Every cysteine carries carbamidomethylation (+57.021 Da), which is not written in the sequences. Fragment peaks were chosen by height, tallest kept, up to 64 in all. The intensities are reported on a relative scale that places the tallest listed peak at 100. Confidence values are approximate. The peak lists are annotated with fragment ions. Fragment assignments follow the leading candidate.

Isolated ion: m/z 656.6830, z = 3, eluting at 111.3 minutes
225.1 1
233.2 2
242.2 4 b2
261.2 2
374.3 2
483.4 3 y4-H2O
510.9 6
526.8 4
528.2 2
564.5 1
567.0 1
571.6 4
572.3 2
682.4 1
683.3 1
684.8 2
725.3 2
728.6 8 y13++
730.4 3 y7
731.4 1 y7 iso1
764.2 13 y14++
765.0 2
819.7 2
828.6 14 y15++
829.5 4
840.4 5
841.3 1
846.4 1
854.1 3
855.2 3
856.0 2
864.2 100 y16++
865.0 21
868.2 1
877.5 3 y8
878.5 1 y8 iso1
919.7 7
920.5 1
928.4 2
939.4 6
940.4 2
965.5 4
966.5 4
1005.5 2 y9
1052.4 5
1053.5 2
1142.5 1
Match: LQAEASIIHQFGDGNLVR, 99%
Modified residues: none
Chemical formula: C86H138N26O27
Calculated monoisotopic mass: 1967.0225 Da
Precursor mass error: +2.4 ppm
Share of listed intensity explained: 57%
Bonds covered: 7 of 17
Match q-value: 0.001
Precursor neutral mass: 1967.027 Da

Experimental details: Experimental condition: organism: Bdellovibrio bacteriovorus; material: cells; extract: sucrose gradient top fraction (soluble cytosolic proteins); method: LTQ Orbitrap Velos, CID, 120 min stepped gradient. The digesting enzyme was trypsin. Fragmentation was done with CID. Low-resolution MS/MS; allow 0.5 m/z on fragment masses.